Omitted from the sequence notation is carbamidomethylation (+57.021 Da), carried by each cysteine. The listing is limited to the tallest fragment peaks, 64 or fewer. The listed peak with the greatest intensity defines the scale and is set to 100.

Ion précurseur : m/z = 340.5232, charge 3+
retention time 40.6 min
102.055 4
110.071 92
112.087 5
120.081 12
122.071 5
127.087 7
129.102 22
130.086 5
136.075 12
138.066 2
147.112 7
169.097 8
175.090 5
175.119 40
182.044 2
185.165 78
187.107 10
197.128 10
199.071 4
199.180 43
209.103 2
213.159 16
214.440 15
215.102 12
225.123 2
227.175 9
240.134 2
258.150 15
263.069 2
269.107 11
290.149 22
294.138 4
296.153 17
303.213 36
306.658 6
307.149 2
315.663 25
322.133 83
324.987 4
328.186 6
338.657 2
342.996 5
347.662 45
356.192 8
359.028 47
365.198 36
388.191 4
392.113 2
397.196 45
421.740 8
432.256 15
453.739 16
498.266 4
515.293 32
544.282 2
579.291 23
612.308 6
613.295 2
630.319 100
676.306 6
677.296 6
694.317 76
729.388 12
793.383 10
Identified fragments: 630.319 -> y5-CH4SO; 694.317 -> y5; 347.662 -> y5++; 397.196 -> y6++; 199.180 -> a2; 175.119 -> y1; 365.198 -> y6-CH4SO++; 303.213 -> y2; 515.293 -> y4-CH4SO; 315.663 -> y5-CH4SO++; 579.291 -> y4; 290.149 -> y4++; 453.739 -> y7++; 432.256 -> y3; 258.150 -> y4-CH4SO++; 729.388 -> y6-CH4SO; 793.383 -> y6; 227.175 -> b2; 421.740 -> y7-CH4SO++; 677.296 -> y5-NH3; 328.186 -> int. LVD; 676.306 -> y5-H2O; 112.087 -> Imm-R-NH3; 102.055 -> Imm-E; 388.191 -> y6-H2O++; 392.113 -> int. DM(ox)E; 338.657 -> y5-H2O++
Proposed peptides: {"ILVDM(ox)EKR": "almost certain"}
Precursor error: -0.3 ppm; Cleavages seen: 7 of 7

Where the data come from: Sample details: organism: microbial mat metagenome (Epsilon- and Gammaproteobacteria); material: filamentous microbial biofilm; setting: shallow-water marine gas vent, about 3 m depth; extract: total protein, Laemmli buffer and urea, in-gel trypsin digest; method: label-free nanoLC-MS/MS, C18, Q Exactive HF, data-dependent acquisition. The digest was prepared with trypsin.